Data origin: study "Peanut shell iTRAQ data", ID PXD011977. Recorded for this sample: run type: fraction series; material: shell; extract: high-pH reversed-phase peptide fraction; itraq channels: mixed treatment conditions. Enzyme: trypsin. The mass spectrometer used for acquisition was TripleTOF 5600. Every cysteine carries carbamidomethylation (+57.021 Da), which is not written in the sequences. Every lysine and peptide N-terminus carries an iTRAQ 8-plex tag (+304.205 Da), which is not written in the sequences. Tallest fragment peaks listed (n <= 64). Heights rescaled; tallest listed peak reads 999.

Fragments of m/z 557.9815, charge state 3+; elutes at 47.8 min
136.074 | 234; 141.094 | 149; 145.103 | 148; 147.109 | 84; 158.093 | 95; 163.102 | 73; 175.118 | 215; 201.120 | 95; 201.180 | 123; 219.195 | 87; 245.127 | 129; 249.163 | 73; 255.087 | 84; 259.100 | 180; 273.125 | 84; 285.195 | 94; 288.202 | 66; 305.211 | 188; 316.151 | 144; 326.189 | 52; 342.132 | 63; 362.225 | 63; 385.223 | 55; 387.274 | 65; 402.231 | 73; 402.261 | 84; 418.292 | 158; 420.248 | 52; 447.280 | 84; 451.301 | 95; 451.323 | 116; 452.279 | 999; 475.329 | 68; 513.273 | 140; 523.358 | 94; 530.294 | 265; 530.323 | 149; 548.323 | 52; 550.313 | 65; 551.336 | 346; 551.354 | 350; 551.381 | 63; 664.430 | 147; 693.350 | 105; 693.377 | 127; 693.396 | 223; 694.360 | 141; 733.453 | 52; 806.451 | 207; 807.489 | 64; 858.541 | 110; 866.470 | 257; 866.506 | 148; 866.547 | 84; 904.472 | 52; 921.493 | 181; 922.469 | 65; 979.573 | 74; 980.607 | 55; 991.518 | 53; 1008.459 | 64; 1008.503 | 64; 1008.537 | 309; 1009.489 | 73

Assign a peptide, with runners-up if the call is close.
FVLSDLYQNLR
Match probability: 0.99

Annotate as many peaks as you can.
175.118 -> y1; 288.202 -> y2; 530.294 -> y4; 693.377 -> y5; 806.451 -> y6; 921.493 -> y7; 1008.503 -> y8; 452.279 -> b1; 551.354 -> b2; 664.430 -> b3; 866.506 -> b5; 979.573 -> b6; 158.093 -> y1-NH3; 385.223 -> y3-NH3; 513.273 -> y4-NH3; 733.453 -> b4-H2O; 523.358 -> a2; 316.151 -> internal LSD; 136.074 -> imm. Y; 305.211 -> whole tag

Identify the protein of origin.
SMC hinge domain-containing protein (Ahy_A07g031603, A0A445C4G7), residues 47 to 57.

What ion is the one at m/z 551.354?
Identity of m/z 551.354: b2 - the first 2 residues (FV), charge 1+.

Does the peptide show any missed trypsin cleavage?
None were missed.